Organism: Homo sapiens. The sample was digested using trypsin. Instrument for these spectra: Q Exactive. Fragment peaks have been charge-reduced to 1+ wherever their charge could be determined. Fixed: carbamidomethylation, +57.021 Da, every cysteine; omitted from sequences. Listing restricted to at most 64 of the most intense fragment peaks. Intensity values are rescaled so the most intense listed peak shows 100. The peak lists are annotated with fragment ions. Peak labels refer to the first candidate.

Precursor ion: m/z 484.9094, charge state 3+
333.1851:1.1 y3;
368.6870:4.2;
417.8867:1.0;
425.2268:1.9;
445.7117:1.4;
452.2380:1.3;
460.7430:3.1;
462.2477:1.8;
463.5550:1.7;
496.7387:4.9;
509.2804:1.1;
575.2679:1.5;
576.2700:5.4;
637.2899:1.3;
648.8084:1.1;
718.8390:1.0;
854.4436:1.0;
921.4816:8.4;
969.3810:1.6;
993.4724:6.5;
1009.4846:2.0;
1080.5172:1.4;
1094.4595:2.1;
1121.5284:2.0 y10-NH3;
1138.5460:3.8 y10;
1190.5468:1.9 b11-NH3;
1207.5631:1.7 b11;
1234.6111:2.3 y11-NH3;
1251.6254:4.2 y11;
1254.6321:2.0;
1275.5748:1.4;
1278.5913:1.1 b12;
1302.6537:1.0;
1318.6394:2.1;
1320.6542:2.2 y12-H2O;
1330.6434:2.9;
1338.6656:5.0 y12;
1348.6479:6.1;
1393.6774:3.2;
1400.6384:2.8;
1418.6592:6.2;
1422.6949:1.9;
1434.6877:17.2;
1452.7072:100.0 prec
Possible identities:
1) NSILAQVLDQSAR and a calcium ion in place of two protons (+37.947 Da), position not fixed by the fragments | 0.40
2) GGSLESRSSSSRSR | 0.30
More than one peptide fits the precursor and some of the fragments.
Precursor neutral mass: 1451.706 Da